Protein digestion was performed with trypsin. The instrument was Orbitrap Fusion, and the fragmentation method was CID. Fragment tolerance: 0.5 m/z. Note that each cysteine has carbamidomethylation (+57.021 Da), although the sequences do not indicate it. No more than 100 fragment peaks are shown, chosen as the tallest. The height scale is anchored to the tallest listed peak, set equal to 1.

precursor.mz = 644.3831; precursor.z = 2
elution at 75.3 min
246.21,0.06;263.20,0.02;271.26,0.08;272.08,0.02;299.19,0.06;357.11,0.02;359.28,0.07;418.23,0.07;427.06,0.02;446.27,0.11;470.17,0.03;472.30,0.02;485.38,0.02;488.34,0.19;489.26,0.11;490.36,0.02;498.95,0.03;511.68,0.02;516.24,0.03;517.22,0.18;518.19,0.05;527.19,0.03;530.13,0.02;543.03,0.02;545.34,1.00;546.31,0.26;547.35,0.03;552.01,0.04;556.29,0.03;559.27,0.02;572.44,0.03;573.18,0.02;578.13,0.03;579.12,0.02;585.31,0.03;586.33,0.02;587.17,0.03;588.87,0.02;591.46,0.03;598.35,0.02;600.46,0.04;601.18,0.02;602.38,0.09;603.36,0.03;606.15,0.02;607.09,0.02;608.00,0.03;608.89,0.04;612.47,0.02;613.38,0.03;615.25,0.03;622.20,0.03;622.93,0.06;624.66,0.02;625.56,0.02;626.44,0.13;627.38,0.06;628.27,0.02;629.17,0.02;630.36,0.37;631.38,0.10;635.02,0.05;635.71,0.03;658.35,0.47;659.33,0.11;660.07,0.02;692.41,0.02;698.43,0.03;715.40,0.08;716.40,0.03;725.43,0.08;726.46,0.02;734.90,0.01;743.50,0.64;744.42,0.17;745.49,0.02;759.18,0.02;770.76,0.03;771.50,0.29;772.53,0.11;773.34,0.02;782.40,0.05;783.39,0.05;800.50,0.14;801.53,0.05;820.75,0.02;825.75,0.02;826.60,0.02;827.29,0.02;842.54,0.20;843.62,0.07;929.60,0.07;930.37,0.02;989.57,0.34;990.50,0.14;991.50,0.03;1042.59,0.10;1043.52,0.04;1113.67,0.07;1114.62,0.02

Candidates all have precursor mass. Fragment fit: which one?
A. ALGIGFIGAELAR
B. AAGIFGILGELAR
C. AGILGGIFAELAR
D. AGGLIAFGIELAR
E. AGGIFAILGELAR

Option: E; peptide: AGGIFAILGELAR. Count of matched b and y ions: 10 for A, 15 for B, 9 for C, 14 for D and 19 for E.

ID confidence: 99%
Marked peaks: 246.21 -> y2, 359.28 -> y3, 488.34 -> y4, 545.34 -> y5, 658.35 -> y6, 771.50 -> y7, 842.54 -> y8, 989.57 -> y9, 608.89 -> y12++, 299.19 -> b4, 446.27 -> b5, 517.22 -> b6, 630.36 -> b7, 743.50 -> b8, 800.50 -> b9, 929.60 -> b10, 1042.59 -> b11, 1113.67 -> b12, 612.47 -> b7-H2O, 725.43 -> b8-H2O, 782.40 -> b9-H2O, 271.26 -> a4, 418.23 -> a5, 602.38 -> a7, 518.19 -> b6 M+1, 546.31 -> y5 M+1, 631.38 -> b7 M+1, 659.33 -> y6 M+1, 726.46 -> b8-H2O M+1, 744.42 -> b8 M+1, 772.53 -> y7 M+1, 801.53 -> b9 M+1, 843.62 -> y8 M+1, 990.50 -> y9 M+1, 1043.52 -> b11 M+1, 1114.62 -> b12 M+1